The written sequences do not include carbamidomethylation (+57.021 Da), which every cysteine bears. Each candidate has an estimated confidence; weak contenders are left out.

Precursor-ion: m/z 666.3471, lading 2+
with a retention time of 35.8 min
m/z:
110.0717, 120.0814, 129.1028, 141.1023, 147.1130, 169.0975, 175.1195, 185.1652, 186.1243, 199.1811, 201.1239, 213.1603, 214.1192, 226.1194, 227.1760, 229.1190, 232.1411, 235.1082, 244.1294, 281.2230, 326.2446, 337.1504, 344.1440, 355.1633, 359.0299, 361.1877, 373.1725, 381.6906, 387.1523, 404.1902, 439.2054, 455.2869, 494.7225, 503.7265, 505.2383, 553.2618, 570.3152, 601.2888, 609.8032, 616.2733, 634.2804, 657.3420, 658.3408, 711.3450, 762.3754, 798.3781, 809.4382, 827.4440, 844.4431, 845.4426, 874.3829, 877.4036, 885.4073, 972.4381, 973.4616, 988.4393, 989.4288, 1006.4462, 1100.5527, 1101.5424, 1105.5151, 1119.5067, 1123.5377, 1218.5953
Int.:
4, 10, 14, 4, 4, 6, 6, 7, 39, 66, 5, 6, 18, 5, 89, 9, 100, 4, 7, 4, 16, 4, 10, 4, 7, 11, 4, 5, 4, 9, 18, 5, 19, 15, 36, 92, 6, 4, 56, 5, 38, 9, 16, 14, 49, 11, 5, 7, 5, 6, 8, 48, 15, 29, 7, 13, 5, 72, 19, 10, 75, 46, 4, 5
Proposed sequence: ILVEDKETGDGR
Probability: 0.99
Modifications: none
Monoisotopic mass: 1330.6729 Da
Error: +5.1 ppm
Matched intensity: 75%
Order not fixed by the main ion series: G9-D10
Annotation:
m/z 175.1195: y1
m/z 185.1652: internal-LV-CO
m/z 199.1811: a2
m/z 201.1239: internal-VE-CO
m/z 213.1603: internal-LV
m/z 227.1760: b2
m/z 229.1190: internal-VE
m/z 232.1411: y2
m/z 244.1294: internal-DK
m/z 326.2446: b3
m/z 344.1440: internal-VED
m/z 355.1633: internal-EDK-H2O
m/z 373.1725: internal-EDK
m/z 381.6906: y7++
m/z 404.1902: y4
m/z 439.2054: y8++
m/z 455.2869: b4
m/z 494.7225: y9-H2O++
m/z 503.7265: y9++
m/z 505.2383: y5
m/z 553.2618: y10++
m/z 570.3152: b5
m/z 601.2888: y11-NH3++
m/z 609.8032: y11++
m/z 616.2733: y6-H2O
m/z 634.2804: y6
m/z 657.3420: parent-H2O++
m/z 762.3754: y7
m/z 809.4382: b7-H2O
m/z 877.4036: y8
m/z 988.4393: y9-H2O
m/z 989.4288: y9-NH3
m/z 1006.4462: y9
m/z 1100.5527: b10
m/z 1105.5151: y10
m/z 1218.5953: y11

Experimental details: The sample was sourced from Homo sapiens. Fragmentation = HCD.